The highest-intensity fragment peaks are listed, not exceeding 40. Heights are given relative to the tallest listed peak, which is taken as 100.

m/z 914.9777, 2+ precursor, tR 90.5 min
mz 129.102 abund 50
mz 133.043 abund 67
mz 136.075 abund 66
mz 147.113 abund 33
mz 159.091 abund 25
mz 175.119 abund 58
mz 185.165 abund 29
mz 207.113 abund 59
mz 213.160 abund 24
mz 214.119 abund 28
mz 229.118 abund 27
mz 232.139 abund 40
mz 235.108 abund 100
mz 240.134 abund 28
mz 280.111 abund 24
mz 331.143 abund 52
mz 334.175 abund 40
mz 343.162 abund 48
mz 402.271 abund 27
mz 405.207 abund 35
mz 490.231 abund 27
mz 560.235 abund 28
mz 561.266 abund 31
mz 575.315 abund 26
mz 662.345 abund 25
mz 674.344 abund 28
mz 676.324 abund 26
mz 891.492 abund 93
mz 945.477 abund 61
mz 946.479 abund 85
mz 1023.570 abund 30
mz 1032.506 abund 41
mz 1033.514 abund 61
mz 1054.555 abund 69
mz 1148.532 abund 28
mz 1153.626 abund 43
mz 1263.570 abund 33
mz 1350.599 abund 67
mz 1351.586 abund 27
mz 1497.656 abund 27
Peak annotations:
- y1, 147.113
- y4, 402.271
- y8, 891.492
- y9, 1054.555
- y10, 1153.626
- b2, 235.108
- b3, 334.175
- b6, 676.324
- y1-H2O, 129.102
- b5-NH3, 560.235
- a2, 207.113
- internal-VEN, 343.162
- internal-PTYQ, 490.231
- internal-PTYQA, 561.266
- immonium Y, 136.075
Suggested sequence: AYVENVVYPTYQALAK, probability 90%
Elemental formula: C86H129N19O25 | Calculated monoisotopic mass: 1827.9407 Da | Error: +0.1 ppm | Intensity explained: 43% | Backbone bonds with an ion: 7 of 15 | Stretches of unproven order: A1-Y2, E4-V6, P9-Q12, A13-A15

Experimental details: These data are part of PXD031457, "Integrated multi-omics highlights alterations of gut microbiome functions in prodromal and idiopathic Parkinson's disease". Conditions of this sample: organism: human gut metagenome; material: feces. Protease: trypsin. MS used: Q Exactive HF.